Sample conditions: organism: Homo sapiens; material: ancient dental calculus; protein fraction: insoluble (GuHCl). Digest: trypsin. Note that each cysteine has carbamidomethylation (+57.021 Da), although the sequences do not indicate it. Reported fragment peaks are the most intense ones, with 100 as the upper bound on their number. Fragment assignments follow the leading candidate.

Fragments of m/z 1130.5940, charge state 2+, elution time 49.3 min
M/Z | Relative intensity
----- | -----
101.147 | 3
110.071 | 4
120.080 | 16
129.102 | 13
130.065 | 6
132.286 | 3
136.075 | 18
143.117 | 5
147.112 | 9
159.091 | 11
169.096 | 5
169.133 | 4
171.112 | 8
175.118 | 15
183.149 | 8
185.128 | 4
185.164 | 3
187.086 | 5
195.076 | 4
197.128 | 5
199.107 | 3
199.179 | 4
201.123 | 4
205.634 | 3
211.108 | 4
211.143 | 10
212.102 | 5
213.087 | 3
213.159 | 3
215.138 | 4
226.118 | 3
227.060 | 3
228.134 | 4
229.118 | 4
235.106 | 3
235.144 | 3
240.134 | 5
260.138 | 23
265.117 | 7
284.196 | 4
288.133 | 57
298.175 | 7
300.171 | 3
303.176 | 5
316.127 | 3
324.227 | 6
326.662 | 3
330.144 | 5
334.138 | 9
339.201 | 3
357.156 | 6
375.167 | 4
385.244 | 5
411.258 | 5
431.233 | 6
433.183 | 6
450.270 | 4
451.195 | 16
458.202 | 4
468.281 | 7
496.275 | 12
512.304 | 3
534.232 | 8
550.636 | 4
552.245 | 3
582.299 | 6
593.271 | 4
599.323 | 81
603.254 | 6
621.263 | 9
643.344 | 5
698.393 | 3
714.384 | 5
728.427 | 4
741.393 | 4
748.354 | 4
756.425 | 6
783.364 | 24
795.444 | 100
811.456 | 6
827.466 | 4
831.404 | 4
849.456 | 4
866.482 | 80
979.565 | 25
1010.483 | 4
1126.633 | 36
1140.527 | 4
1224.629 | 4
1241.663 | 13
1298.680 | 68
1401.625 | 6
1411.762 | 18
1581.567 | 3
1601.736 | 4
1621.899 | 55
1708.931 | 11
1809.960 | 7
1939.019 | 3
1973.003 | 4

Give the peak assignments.
120.080,immonium F
136.075,immonium Y
143.117,LG-CO internal
159.091,immonium W
169.096,AP internal
169.133,PV-CO internal
171.112,LG internal
175.118,y1
183.149,PL-CO internal
185.128,IA internal
197.128,PV internal
211.143,PL internal
260.138,a2
265.117,YT internal
284.196,LLG internal
288.133,b2
298.175,SPL internal
303.176,y2
324.227,PLL internal
411.258,SPLL internal
431.233,y3
433.183,b3-H2O
451.195,b3
496.275,PLLGD internal
534.232,b4-H2O
552.245,b4
582.299,y5-NH3
599.323,y5
621.263,b5-H2O
643.344,PLLGDF internal
698.393,y6
795.444,y7
811.456,y15 2+
831.404,b7-H2O
849.456,y8-NH3
866.482,y8
979.565,y9
1126.633,y10
1224.629,y11-NH3
1241.663,y11
1298.680,y12
1411.762,y13
1621.899,y15
1708.931,y16

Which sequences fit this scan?
TWYTSPLLGDFIAPVPAQQR
Certainty: secure, 99%

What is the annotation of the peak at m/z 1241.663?
At m/z 1241.663: y11, corresponding to the last 11 residues (DFIAPVPAQQR), charge 1+.